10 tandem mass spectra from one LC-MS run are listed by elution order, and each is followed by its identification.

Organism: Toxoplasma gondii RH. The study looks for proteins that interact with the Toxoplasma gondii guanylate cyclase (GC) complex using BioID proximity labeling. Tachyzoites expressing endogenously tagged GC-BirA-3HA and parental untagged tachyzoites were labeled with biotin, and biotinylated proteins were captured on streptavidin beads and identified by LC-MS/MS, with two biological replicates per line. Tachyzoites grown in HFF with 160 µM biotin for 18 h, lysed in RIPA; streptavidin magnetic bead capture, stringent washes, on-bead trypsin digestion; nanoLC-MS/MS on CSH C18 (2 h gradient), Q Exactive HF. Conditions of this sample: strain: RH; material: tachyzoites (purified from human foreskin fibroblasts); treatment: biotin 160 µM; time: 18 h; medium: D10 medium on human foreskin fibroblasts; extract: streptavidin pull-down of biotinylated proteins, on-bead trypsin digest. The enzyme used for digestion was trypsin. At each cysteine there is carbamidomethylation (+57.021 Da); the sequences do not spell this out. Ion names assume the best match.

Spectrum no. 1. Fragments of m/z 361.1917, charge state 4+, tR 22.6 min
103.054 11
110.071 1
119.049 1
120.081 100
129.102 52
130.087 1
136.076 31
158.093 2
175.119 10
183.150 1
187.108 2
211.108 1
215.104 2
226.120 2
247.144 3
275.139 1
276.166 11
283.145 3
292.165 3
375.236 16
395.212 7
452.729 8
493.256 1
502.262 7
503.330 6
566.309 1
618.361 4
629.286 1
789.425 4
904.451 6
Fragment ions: 120.08 (Imm-F), 136.08 (Imm-Y), 375.24 (y3), 276.17 (y2), 175.12 (y1), 452.73 (y8^2+), 502.26 (y9^2+), 395.21 (y7^2+), 503.33 (y4), 904.45 (y8), 789.43 (y7), 618.36 (y5), 292.17 (internal YK), 283.15 (a2), 215.10 (internal VD), 158.09 (y1-17), 187.11 (internal VD-28), 566.31 (y10^2+), 493.26 (y9-18^2+)
Rank 1: FYKVDGNDKVTR (prob. 99%)
Share of listed intensity explained: 75%

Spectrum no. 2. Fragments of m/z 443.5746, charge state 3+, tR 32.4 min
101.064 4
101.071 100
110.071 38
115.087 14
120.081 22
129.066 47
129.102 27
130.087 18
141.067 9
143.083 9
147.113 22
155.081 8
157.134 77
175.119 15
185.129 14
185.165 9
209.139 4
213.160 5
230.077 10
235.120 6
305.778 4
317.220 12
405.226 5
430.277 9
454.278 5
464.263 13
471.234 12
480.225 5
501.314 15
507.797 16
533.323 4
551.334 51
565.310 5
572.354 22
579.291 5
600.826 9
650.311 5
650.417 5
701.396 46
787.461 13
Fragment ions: 101.07 (a2), 551.33 (y5), 129.07 (b2), 110.07 (Imm-H), 129.10 (y1-18), 147.11 (y1), 130.09 (y1-17), 507.80 (y10^2+), 115.09 (internal AA-28), 787.46 (y7), 317.22 (y3), 230.08 (internal DGG), 600.83 (y12^2+), 143.08 (internal AA), 235.12 (internal PH), 454.28 (y4), 405.23 (internal PHGI), 565.31 (y11^2+)
Rank 1: GAADGGLHVPHGIK (prob. 99%)
Share of listed intensity explained: 57%

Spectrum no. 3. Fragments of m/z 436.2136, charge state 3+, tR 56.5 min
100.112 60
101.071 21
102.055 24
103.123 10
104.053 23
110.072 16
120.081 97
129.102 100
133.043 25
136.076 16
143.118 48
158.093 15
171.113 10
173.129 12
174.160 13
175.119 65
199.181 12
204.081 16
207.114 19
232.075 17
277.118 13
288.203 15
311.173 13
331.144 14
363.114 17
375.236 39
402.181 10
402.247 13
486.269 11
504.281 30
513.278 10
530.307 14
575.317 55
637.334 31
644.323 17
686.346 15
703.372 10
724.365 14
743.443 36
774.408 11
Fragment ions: 175.12 (y1), 575.32 (y5), 143.12 (a2), 375.24 (y3), 504.28 (y4), 133.04 (Imm-C(cam)), 102.06 (Imm-E), 104.05 (Imm-M), 101.07 (Imm-Q), 363.11 (internal CAM), 686.35 (y6-17), 158.09 (y1-17), 288.20 (y2), 331.14 (b3), 486.27 (y4-18), 774.41 (y7), 171.11 (b2), 402.18 (b4), 703.37 (y6)
Rank 1: GLCAMAQAESLR (prob. 99%)
Share of listed intensity explained: 46%

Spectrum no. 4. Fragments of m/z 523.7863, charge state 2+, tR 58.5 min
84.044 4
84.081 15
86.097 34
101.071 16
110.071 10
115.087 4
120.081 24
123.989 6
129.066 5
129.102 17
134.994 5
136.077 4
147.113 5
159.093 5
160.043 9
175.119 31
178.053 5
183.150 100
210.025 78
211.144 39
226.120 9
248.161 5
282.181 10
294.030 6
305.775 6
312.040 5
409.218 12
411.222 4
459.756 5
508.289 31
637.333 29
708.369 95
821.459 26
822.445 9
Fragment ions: 183.15 (internal PL-28), 708.37 (y6), 211.14 (internal PL), 86.10 (Imm-L/I), 175.12 (y1), 508.29 (y4), 637.33 (y5), 821.46 (y7), 120.08 (Imm-F), 101.07 (a2), 409.22 (y3), 282.18 (internal APL), 226.12 (b3), 129.07 (b2), 459.76 (y8^2+), 84.04 (Imm-E-18), 411.22 (internal PLAE)
Rank 1: GAPLAEVSFR (prob. 99%)
Share of listed intensity explained: 71%

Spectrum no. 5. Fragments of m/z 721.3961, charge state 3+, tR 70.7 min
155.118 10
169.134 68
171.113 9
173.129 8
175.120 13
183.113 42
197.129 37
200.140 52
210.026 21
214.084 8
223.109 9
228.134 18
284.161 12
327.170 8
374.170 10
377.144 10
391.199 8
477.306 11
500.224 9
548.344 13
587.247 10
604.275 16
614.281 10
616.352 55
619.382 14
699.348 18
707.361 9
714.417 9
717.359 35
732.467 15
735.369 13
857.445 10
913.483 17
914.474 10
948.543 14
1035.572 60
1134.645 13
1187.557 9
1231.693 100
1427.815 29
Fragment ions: 1231.69 (y12), 169.13 (internal PV-28), 1035.57 (y10), 616.35 (y12^2+), 200.14 (a2), 197.13 (internal PV), 717.36 (b7-18), 1427.82 (y14), 228.13 (b2), 913.48 (b9-18), 604.28 (b6-18), 732.47 (y7), 619.38 (y6), 948.54 (y9), 1134.65 (y11), 548.34 (y5), 735.37 (b7), 284.16 (internal PVS), 477.31 (y4), 914.47 (b9-17), 374.17 (b3-17), 714.42 (y14^2+), 391.20 (b3)
Rank 1: QVYSGSLPVPVSSELAATTKK (prob. 99%)
Share of listed intensity explained: 75%

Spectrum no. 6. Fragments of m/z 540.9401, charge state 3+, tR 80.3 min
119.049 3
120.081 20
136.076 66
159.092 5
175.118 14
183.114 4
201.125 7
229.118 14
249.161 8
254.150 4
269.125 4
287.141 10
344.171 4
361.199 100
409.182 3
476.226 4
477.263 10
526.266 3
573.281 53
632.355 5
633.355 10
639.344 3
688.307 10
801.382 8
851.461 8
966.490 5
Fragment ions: 361.20 (y2), 136.08 (Imm-Y), 573.28 (y4), 229.12 (internal LD), 175.12 (y1), 688.31 (y5), 287.14 (y4^2+), 801.38 (y6), 201.13 (internal LD-28), 159.09 (Imm-W), 476.23 (y3), 344.17 (y2-17), 639.34 (b7-18), 526.27 (b6-18)
Rank 1: VSAQGTLYLDPDWR (prob. 90%)
Share of listed intensity explained: 78%

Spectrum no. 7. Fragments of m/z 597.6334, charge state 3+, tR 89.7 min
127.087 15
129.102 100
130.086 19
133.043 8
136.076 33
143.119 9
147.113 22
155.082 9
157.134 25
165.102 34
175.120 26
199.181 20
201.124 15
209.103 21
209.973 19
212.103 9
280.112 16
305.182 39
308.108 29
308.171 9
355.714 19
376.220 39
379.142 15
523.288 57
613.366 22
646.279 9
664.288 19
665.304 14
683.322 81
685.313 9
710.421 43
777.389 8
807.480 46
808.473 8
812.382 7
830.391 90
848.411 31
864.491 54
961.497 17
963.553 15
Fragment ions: 129.10 (y1-18), 830.39 (y7), 683.32 (y6), 523.29 (y5), 305.18 (y3), 376.22 (y4), 848.41 (b8), 308.11 (internal FC), 157.13 (a2), 147.11 (y1), 130.09 (y1-17), 961.50 (b9), 280.11 (internal FC-28), 379.14 (internal CFA), 665.30 (y6-18), 133.04 (Imm-C(cam)), 812.38 (y7-18)
Rank 1: ALKFDDTGLFCFAGTK (prob. 90%)
Share of listed intensity explained: 57%

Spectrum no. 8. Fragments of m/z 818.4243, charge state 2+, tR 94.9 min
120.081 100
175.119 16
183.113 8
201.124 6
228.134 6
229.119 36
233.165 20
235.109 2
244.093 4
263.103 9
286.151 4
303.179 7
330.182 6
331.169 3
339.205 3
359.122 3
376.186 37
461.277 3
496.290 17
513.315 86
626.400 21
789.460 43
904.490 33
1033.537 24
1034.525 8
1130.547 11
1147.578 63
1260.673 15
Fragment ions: 120.08 (Imm-F), 513.32 (y4), 1147.58 (y9), 789.46 (y6), 376.19 (b3), 229.12 (b2), 904.49 (y7), 1033.54 (y8), 626.40 (y5), 496.29 (y4-17), 175.12 (y1), 1130.55 (y9-17), 263.10 (internal DF), 303.18 (y2), 201.12 (a2), 228.13 (internal IN), 244.09 (internal NE), 286.15 (y2-17), 359.12 (internal NED), 339.21 (internal PIQ), 235.11 (internal DF-28)
Rank 1: IDFINEDYLPIQR (prob. 99%)
Share of listed intensity explained: 89%

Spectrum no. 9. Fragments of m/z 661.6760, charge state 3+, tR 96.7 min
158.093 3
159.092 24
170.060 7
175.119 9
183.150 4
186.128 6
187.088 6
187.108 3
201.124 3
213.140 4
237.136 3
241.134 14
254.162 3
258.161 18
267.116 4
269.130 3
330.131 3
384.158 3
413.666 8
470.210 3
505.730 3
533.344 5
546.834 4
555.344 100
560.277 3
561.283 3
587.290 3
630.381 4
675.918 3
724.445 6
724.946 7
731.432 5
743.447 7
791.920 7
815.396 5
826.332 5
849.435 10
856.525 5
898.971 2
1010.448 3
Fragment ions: 555.34 (y10^2+), 159.09 (Imm-W), 258.16 (a2), 849.44 (y15^2+), 175.12 (y1), 743.45 (y7), 791.92 (y14^2+), 856.53 (y8), 546.83 (y10-17^2+), 254.16 (internal PR), 201.12 (internal LS), 158.09 (y1-17), 898.97 (y16^2+)
Rank 1: WVDGWDDPRLPTLSGLR (prob. 90%)
Share of listed intensity explained: 61%

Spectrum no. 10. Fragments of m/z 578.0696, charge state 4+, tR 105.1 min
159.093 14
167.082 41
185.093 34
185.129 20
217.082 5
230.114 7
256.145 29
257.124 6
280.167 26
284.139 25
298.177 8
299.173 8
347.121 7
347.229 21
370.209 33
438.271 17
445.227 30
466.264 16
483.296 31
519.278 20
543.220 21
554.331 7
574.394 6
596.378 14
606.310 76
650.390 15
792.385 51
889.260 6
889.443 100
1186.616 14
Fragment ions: 889.44 (y8), 606.31 (y6), 792.39 (y7), 167.08 (internal PS-18), 185.09 (internal PS), 370.21 (b4), 483.30 (b5), 445.23 (y8^2+), 256.15 (internal PW-28), 280.17 (internal PSI-18), 284.14 (internal PW), 543.22 (internal PWSGD), 347.23 (y3), 185.13 (b2), 519.28 (y5), 466.26 (b5-17), 650.39 (b7-17), 1186.62 (y11), 159.09 (Imm-W), 596.38 (b6), 299.17 (internal ANI), 298.18 (internal PSI), 347.12 (internal SGDS), 230.11 (internal QT), 257.12 (internal AAN)
Rank 1: IAANILAQTAGVPSIPWSGDSLK (prob. 90%)
Share of listed intensity explained: 94%